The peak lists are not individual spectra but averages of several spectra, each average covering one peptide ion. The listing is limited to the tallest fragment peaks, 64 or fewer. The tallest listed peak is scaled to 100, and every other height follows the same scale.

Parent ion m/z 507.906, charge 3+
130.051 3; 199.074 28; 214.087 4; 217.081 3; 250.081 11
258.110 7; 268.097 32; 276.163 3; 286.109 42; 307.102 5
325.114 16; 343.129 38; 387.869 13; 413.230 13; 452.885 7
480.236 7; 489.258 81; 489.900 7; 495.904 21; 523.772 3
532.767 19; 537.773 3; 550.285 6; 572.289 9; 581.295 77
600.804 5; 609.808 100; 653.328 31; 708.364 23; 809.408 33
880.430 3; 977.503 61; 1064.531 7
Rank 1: [Acetyl]-SSSGPSPATGTHHTR
Confidence: almost certain, 99%
Chemical formula: C61H96N22O24 | Calculated monoisotopic mass: 1520.6968 Da | Order not shown by the fragments: G10-T11, T14-R15
What each peak is: 130.051 is b1, 199.074 is b2-H2O, 217.081 is b2, 276.163 is y2, 286.109 is b3-H2O, 343.129 is b4-H2O, 413.230 is y3, 480.236 is y9-H2O^2, 489.258 is y9^2, 523.772 is y10-H2O^2, 532.767 is y10^2, 550.285 is y4, 572.289 is y11-H2O^2, 581.295 is y11^2, 600.804 is y12-H2O^2, 609.808 is y12^2, 653.328 is y13^2, 708.364 is y6, 809.408 is y7, 880.430 is y8, 977.503 is y9, 1064.531 is y10

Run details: This sample is of Zea mays origin. Fragmented using CID.